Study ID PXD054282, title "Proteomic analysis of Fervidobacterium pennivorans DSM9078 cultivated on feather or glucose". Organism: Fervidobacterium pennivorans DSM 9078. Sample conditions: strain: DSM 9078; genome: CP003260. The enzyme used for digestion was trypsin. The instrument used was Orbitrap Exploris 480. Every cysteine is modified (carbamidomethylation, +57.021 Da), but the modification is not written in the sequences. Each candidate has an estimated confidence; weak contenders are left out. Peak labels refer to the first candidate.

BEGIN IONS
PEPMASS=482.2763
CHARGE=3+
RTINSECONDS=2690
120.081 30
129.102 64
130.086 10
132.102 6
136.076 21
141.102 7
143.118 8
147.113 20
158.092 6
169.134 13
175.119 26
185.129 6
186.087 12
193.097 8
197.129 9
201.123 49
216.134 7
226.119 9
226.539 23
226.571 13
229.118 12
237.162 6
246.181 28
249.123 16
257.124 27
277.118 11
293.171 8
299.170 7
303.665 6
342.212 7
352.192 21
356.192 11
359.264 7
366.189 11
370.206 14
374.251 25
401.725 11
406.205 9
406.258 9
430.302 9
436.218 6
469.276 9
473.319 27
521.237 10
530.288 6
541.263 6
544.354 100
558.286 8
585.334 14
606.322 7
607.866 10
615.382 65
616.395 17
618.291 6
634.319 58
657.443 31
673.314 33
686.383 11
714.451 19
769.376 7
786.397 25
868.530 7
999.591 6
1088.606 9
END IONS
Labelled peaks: 615.38 is y6, 129.10 is y1-18, 634.32 is b6, 201.12 is a2, 246.18 is y2, 257.12 is internal ANA, 136.08 is immonium Y, 147.11 is y1, 714.45 is y7, 370.21 is internal ANAI, 229.12 is b2, 366.19 is b7(2+), 356.19 is internal VANA, 130.09 is y1-17, 406.26 is y8(2+), 1088.61 is y11, 406.21 is internal KGYG, 430.30 is y4, 299.17 is internal NAI, 868.53 is y9, 359.26 is y3, 606.32 is a6
Leading candidate: LDKGYGPVANAIVK
Estimated probability: 99%
Modifications: none
Theoretical neutral mass: 1443.8086 Da
Precursor error: -1.0 ppm
Matched intensity: 43%
Bond coverage: 10 of 13
Protein match: Translation initiation factor IF-2 (infB, H9UEB1)
Residues: 358-371
Organism: Fervidobacterium pennivorans
Observed mass: 1443.807 Da